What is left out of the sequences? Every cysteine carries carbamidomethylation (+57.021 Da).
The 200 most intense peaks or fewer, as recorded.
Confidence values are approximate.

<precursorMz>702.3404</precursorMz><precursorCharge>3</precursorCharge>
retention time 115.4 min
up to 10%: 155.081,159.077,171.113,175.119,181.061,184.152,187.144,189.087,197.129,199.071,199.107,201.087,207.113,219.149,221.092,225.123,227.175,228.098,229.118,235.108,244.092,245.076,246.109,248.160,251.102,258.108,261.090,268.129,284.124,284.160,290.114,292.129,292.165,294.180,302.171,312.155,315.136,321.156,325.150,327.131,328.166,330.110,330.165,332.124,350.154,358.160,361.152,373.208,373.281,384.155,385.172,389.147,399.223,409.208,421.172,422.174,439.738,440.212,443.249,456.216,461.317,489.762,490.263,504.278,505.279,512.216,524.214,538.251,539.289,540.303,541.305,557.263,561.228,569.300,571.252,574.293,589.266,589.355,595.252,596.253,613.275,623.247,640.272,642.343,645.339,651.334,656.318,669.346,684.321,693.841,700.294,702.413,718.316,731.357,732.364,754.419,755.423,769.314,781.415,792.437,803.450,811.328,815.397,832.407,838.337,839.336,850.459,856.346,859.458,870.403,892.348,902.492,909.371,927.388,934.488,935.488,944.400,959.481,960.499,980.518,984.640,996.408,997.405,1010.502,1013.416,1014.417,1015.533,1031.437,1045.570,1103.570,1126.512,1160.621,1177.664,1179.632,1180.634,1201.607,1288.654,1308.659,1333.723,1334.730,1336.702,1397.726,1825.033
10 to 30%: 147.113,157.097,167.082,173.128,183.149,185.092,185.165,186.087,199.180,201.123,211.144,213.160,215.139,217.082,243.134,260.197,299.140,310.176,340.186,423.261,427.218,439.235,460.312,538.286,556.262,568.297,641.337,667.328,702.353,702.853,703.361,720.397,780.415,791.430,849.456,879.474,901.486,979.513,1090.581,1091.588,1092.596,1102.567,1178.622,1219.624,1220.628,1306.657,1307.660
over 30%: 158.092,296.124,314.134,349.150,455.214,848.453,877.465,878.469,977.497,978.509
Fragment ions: 147.11 [y1], 310.18 [y2], 423.26 [y3], 538.29 [y4], 667.33 [y5], 780.42 [y6], 877.47 [y7], 439.24 [y7²⁺], 978.51 [y8], 489.76 [y8²⁺], 1178.62 [y10], 1336.70 [y12], 186.09 [b2], 349.15 [b3], 512.22 [b4], 640.27 [b6], 769.31 [b7], 856.35 [b8], 927.39 [b9], 1014.42 [b10], 292.17 [y2-H2O], 859.46 [y7-H2O], 960.50 [y8-H2O], 1160.62 [y10-H2O], 332.12 [b3-NH3], 623.25 [b6-NH3], 838.34 [b8-H2O], 909.37 [b9-H2O], 996.41 [b10-H2O], 158.09 [a2], 321.16 [a3], 228.10 [int SAS-H2O], 246.11 [int SAS], 258.11 [int GAE], 284.16 [int SIT-H2O], 292.13 [int YGA], 302.17 [int SIT], 340.19 [int PLE], 358.16 [int LED], 373.21 [int ASIT], 384.16 [int YYG], 399.22 [int SITP], 421.17 [int YGAE], 455.21 [int PLED], 568.30 [int PLEDL], 731.36 [int PLEDLY], 350.15 [b3 13C], 422.17 [int YGAE 13C], 439.74 [y7²⁺ 13C], 456.22 [int PLED 13C], 490.26 [y8²⁺ 13C], 539.29 [y4 13C], 569.30 [int PLEDL 13C], 732.36 [int PLEDLY 13C], 781.42 [y6 13C], 839.34 [b8-H2O 13C], 878.47 [y7 13C], 879.47 [y7 13C2], 979.51 [y8 13C], 980.52 [y8 13C2], 997.41 [b10-H2O 13C], 1179.63 [y10 13C], 1180.63 [y10 13C2]
Peptide: NAYYGAESASITPLEDLYK (confidence 99%)
Mods: none
Explained intensity: 39%
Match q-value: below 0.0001
Measured neutral mass: 2103.999 Da
Order not fixed by the main ion series: N1-A2, G5-A6

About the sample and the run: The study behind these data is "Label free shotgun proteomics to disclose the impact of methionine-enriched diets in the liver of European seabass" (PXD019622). The sample derives from Dicentrarchus labrax. Sample details: material: liver; time: 85 days of feeding. enzyme=trypsin. Mass spectrometer used: Q Exactive.